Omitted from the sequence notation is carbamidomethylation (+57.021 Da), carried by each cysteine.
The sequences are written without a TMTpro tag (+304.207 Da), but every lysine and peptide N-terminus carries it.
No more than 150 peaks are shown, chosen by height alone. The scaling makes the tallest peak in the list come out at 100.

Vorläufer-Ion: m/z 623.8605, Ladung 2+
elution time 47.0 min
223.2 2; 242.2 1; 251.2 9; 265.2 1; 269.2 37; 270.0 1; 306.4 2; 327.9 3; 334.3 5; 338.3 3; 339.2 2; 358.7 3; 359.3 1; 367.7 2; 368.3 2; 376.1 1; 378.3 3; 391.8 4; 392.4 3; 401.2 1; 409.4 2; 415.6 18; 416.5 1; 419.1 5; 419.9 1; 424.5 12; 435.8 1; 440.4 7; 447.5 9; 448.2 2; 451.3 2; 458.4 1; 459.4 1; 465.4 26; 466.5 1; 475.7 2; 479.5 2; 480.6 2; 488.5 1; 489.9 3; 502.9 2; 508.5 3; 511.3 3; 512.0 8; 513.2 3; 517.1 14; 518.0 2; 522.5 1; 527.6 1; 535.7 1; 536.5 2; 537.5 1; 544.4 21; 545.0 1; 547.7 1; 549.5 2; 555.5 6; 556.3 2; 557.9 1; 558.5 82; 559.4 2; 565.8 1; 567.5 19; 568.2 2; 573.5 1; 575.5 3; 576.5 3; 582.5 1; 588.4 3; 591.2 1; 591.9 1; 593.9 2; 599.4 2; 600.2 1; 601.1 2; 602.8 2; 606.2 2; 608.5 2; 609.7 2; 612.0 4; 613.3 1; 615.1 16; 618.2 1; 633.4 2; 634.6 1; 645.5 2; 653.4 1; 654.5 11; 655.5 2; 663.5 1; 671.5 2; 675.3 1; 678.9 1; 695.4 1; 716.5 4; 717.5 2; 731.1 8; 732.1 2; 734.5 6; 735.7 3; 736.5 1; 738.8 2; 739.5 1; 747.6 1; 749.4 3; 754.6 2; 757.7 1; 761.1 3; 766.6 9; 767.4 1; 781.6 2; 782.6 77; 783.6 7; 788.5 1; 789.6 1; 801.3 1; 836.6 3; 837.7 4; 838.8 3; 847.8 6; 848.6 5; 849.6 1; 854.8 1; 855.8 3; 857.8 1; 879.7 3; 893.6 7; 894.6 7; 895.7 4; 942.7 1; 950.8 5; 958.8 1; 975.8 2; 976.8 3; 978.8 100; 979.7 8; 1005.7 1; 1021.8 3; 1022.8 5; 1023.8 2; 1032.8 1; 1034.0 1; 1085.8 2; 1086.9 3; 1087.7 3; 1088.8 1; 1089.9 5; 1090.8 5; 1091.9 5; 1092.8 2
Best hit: SYVQPVHL
Probability: 99%
Not ruled out: none in contention
PTMs: only the fixed ones
Formula: C52[13C]7H92N12[15N]2O15
Monoisotopic mass: 1245.7042 Da
Bonds covered: 7 of 7
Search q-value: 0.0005
Protein's organism: Homo sapiens
Stretches of unproven order: none
Ion assignments:
m/z 269.2: y2
m/z 465.4: y4
m/z 392.4: b1
m/z 555.5: b2
m/z 654.5: b3
m/z 782.6: b4
m/z 879.7: b5
m/z 978.8: b6
m/z 558.5: b7++
m/z 251.2: y2-H2O
m/z 447.5: y4-H2O
m/z 575.5: y5-H2O
m/z 754.6: a4
m/z 615.1: precursor-H2O++
m/z 466.5: y4 isotope
m/z 556.3: b2 isotope
m/z 655.5: b3 isotope
m/z 783.6: b4 isotope
m/z 979.7: b6 isotope

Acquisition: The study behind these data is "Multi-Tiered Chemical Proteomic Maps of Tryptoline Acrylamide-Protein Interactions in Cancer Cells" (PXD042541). Material from Homo sapiens was analysed. The study maps protein targets of stereochemically defined, alkyne-tagged tryptoline acrylamide electrophiles (stereoprobes) in human cancer cells. It combines protein-directed and cysteine-directed activity-based protein profiling of compound-treated cells. Each run appears to combine several compound treatments in one multiplexed sample. Recorded for this sample: strain: Ramos; material: cells. Enzyme used for proteolysis: trypsin. Fragmentation = CID. Fragments were measured at unit resolution, so match them within 0.5 m/z.